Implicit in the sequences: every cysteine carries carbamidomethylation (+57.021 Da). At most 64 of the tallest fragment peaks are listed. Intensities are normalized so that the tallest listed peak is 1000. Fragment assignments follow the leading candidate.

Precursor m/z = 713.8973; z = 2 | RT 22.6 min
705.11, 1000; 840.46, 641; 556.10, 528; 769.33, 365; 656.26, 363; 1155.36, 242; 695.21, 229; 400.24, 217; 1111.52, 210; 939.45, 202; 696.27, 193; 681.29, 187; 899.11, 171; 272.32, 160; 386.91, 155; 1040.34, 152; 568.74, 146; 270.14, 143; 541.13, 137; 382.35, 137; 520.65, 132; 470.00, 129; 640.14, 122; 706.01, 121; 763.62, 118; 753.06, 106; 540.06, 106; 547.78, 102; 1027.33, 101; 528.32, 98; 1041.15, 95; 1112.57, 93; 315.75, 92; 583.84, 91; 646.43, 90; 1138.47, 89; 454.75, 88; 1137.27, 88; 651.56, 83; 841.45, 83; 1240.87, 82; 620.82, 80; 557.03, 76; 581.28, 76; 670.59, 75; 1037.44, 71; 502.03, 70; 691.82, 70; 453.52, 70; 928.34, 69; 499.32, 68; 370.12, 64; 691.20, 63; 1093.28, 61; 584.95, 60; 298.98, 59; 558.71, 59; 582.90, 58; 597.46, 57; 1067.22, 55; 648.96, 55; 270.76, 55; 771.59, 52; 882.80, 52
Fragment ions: 400.24 (y3), 528.32 (y4), 656.26 (y5), 769.33 (y6), 840.46 (y7), 939.45 (y8), 1040.34 (y9), 520.65 (y9++), 1111.52 (y10), 556.10 (y10++), 620.82 (y11++), 386.91 (b3), 1027.33 (b9), 1155.36 (b10), 298.98 (b2-NH3), 470.00 (b4-H2O), 640.14 (b6-H2O), 1138.47 (b10-NH3), 705.11 (prec-H2O++), 841.45 (y7 M+1), 1041.15 (y9 M+1), 1112.57 (y10 M+1)
Top hit: WEATVALQKQPR (high)
PTMs: none
Calculated monoisotopic mass: 1425.7728 Da
Explained intensity: 56%
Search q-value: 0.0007
Observed mass: 1425.780 Da
Stretches of unproven order: P11-R12

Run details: Digestion: trypsin. The measurements used LTQ Orbitrap as the mass spectrometer and CID for fragmentation. Fragment m/z values are accurate only to about 0.5.